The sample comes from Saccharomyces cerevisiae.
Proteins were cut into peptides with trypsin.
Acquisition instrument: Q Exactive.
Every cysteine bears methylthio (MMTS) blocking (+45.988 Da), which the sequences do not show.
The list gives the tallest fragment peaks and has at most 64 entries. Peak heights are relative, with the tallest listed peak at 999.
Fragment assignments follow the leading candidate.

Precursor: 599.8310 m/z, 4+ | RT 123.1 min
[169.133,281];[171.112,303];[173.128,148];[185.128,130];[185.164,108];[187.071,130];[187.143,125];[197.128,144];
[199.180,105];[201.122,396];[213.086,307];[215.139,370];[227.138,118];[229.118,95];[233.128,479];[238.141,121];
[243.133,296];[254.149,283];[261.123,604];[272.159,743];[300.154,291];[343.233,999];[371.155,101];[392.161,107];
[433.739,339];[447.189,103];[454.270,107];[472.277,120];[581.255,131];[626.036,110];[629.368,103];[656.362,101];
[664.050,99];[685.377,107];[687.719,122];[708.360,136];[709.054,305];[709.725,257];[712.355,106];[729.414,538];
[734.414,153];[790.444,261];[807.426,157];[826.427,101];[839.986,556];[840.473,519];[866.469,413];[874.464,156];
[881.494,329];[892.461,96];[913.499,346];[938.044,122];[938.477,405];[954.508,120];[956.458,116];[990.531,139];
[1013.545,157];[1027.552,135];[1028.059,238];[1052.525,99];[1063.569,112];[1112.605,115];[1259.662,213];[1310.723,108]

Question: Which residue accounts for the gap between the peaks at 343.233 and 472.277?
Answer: The gap amounts to 129.044; the matching residue is glutamate (E) at residue mass 129.043.

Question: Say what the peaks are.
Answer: [(343.233, "y3 +PVK"), (472.277, "y4 +E"), (729.414, "y6 +EK"), (866.469, "y7 +H"), (433.739, "y7++"), (1013.545, "y8 +F"), (1310.723, "y11 +PSI"), (790.444, "y13++ +LR"), (839.986, "y14++ +V"), (913.499, "y15++ +M[Oxidation]"), (685.377, "y17+++ +DL"), (709.054, "y18+++ +A"), (272.159, "b3 +TGL"), (1027.552, "b18++"), (454.270, "y4-H2O"), (254.149, "b3-H2O"), (954.508, "b17-NH3++"), (300.154, "internal-LAD"), (447.189, "internal-ADLM[Oxidation]"), (1028.059, "b18++ M+1")]

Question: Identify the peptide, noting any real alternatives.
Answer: TGLADLM[Oxidation]VLRPSIFHEKEPVK (prob. 99%)

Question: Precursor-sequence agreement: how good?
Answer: Taking 599.8306 as the calculated m/z, the error equals +0.6 ppm.

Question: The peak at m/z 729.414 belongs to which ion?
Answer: The ion y6 gives the peak at m/z 729.414; it corresponds to the last 6 residues (EKEPVK), charge 1+.